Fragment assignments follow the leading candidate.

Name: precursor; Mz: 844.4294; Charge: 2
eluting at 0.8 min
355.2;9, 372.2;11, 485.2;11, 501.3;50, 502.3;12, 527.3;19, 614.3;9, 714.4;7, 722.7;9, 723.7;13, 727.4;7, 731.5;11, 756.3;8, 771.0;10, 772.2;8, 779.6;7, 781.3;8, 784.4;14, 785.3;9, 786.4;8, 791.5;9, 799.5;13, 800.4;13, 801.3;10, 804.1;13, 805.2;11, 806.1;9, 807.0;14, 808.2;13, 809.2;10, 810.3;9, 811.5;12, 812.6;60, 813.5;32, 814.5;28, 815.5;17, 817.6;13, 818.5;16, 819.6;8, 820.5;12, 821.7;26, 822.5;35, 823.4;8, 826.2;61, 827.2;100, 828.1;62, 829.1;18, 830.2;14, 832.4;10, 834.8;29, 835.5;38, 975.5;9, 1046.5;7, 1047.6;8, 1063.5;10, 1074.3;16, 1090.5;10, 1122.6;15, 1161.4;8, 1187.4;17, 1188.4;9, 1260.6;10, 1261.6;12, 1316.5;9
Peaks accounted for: -
Possible identities: none found
Precursor neutral mass: 1686.844 Da

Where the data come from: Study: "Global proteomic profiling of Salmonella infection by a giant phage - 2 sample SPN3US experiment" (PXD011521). Digestion enzyme: trypsin. The spectra were recorded on LTQ Orbitrap Velos. Fragment m/z values are accurate only to about 0.5.